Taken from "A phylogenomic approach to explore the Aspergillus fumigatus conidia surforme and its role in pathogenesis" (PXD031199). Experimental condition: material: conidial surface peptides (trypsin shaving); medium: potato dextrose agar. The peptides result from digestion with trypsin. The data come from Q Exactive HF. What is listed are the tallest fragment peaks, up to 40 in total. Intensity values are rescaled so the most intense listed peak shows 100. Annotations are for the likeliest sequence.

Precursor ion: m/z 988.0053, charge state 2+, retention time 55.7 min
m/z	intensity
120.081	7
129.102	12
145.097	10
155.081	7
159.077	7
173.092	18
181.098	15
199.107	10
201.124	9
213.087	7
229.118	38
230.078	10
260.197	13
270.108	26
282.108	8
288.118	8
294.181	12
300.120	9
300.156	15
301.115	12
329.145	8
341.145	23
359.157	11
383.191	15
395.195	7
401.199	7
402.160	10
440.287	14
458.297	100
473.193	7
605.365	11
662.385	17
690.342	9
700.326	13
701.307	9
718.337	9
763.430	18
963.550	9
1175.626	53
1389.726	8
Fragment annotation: 260.20 = y2 +IK, 458.30 = y4 +PT, 605.37 = y5 +F, 662.39 = y6 +G, 763.43 = y7 +T, 963.55 = y9 +SI, 1175.63 = y11 +PD, 1389.73 = y13 +DV, 229.12 = b2 +ID, 300.16 = b3 +A, 401.20 = b4 +T, 701.31 = b7 +AND, 129.10 = y1-H2O, 440.29 = y4-H2O, 383.19 = b4-H2O, 201.12 = a2, 145.10 = internal AT-CO, 155.08 = internal AT-H2O, 159.08 = internal TG, 173.09 = internal AT, 181.10 = internal PT-H2O, 199.11 = internal PT, 213.09 = internal PD, 230.08 = internal ND, 270.11 = internal DAT-H2O, 282.11 = internal PDS-H2O, 288.12 = internal DAT, 300.12 = internal PDS, 301.12 = internal AND, 329.15 = internal NDV, 359.16 = internal DATA, 402.16 = internal TAND, 120.08 = imm F
Possible peptides:
1. IDATANDVPDSITGFPTIK, 99%
Modified residues: none
Elemental formula: C87H139N21O31
Error: +0.7 ppm
Intensity explained: 87%
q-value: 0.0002
Order not shown by the fragments: I1-D2, A5-N6, P9-D10, S11-I12, P16-T17, I18-K19